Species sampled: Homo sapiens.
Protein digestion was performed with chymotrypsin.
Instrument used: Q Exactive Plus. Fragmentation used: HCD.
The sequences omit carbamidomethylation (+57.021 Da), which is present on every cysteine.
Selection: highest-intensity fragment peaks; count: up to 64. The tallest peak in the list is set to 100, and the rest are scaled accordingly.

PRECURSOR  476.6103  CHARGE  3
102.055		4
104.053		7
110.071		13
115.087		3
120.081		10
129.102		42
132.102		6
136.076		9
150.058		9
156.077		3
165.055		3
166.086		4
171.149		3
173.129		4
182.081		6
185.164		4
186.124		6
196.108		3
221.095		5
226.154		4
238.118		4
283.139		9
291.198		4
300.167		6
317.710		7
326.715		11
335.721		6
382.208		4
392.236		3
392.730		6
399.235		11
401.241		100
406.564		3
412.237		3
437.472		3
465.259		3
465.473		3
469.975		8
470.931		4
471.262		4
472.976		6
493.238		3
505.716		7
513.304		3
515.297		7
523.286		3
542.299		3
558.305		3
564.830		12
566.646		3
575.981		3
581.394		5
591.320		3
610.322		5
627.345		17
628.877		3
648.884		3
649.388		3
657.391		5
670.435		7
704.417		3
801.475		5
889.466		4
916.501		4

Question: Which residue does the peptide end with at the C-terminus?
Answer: Methionine [M].

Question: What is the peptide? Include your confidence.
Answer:
* NGKVIDPKRAKAM [near certain]

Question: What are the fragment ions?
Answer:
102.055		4 ?
104.053		7 immonium M
110.071		13 ?
115.087		3 ?
120.081		10 ?
129.102		42 ?
132.102		6 ?
136.076		9 ?
150.058		9 y1
156.077		3 ?
165.055		3 ?
166.086		4 ?
171.149		3 ?
173.129		4 ?
182.081		6 ?
185.164		4 ?
186.124		6 internal-GK
196.108		3 ?
221.095		5 y2
226.154		4 internal-PK
238.118		4 ?
283.139		9 b3-NH3
291.198		4 ?
300.167		6 b3
317.710		7 ?
326.715		11 ?
335.721		6 ?
382.208		4 b4-NH3
392.236		3 ?
392.730		6 y7-NH3++
399.235		11 b4
401.241		100 y7++
406.564		3 ?
412.237		3 ?
437.472		3 ?
465.259		3 ?
465.473		3 ?
469.975		8 ?
470.931		4 prec-NH3+++
471.262		4 prec-NH3+++ isotope
472.976		6 ?
493.238		3 ?
505.716		7 ?
513.304		3 ?
515.297		7 y9++
523.286		3 ?
542.299		3 ?
558.305		3 ?
564.830		12 y10++
566.646		3 ?
575.981		3 ?
581.394		5 ?
591.320		3 ?
610.322		5 b6-NH3
627.345		17 b6
628.877		3 y11++
648.884		3 ?
649.388		3 ?
657.391		5 y12++
670.435		7 ?
704.417		3 y6
801.475		5 y7
889.466		4 ?
916.501		4 y8

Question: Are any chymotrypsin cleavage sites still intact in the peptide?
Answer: None were missed.